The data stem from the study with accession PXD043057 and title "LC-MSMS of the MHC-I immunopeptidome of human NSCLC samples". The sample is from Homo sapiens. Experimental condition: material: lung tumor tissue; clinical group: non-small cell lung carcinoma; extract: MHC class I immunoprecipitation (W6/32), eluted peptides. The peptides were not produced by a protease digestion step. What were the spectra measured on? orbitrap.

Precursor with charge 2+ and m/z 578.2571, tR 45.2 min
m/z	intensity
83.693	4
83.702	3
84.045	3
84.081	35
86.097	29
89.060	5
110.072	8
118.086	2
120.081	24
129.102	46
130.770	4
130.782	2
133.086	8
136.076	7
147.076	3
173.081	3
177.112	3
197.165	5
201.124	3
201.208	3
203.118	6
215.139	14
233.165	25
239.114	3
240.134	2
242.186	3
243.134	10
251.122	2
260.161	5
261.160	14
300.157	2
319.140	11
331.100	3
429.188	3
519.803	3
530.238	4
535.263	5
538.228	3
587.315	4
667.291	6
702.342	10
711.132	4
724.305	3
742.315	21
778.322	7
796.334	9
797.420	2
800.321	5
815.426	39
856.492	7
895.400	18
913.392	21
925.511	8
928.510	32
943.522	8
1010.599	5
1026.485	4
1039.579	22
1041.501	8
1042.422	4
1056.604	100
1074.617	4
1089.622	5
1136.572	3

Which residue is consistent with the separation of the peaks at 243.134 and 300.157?
They sit 57.023 apart, and that matches glycine (G) (residue mass 57.021).

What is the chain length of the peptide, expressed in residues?
Residues: 10.

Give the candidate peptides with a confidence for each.
LEGNPDTHSW, 99%

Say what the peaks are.
86.097 immonium L/I | 742.315 y6 | 215.139 a2 | 243.134 b2 | 110.072 immonium H | 530.238 y4 | 1042.422 y9 | 724.305 y6-18 | 84.045 immonium E-18 | 429.188 y3 | 300.157 b3

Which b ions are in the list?
b2 and b3.

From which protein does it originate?
Ubiquitin-associated protein 2-like (UBAP2L, Q14157), residues 87 to 96.

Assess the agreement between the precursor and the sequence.
The computed m/z is 578.2569; the error is therefore +0.3 ppm.

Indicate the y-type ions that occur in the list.
y3, y4, y6 and y9.